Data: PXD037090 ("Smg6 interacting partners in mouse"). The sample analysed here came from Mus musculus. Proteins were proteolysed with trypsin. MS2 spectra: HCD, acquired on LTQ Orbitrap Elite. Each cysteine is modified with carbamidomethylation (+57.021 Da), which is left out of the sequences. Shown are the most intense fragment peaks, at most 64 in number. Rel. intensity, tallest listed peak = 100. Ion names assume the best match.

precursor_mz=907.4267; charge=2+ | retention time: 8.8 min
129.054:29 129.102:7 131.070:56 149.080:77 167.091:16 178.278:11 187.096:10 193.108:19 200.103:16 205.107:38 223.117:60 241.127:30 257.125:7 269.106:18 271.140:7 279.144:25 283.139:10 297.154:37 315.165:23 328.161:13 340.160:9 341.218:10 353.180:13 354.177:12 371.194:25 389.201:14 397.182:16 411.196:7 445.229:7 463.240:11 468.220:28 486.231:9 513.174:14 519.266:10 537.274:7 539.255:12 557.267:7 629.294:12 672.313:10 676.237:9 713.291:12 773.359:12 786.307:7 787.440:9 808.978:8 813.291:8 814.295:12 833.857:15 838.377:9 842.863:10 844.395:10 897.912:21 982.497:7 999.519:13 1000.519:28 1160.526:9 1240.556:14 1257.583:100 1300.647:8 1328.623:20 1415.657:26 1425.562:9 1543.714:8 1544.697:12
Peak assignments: 341.22 is y3 +PPK, 672.31 is y6 +CNG, 773.36 is y7 +T, 844.40 is y8 +A, 1160.53 is y11 +STQ, 1257.58 is y12 +P, 629.29 is y12++, 1328.62 is y13 +A, 1415.66 is y14 +S, 1543.71 is y16 +GA, 200.10 is b3 +AAG, 271.14 is b4 +A, 328.16 is b5 +G, 486.23 is b7 +AS, 557.27 is b8 +A, 129.10 is y1-H2O, 1240.56 is y12-NH3, 468.22 is b7-H2O, 539.26 is b8-H2O, 257.13 is int(AGAG)
Peptide: AAGAGASAPSTQATCNGPPK
Assignment confidence: confident, 99%
Other possibilities: nothing close
Modified residues: only the fixed ones | Calculated monoisotopic mass: 1812.8425 Da | Mass error: -2.0 ppm | Bonds covered: 11 of 19 | Precursor neutral mass: 1812.839 Da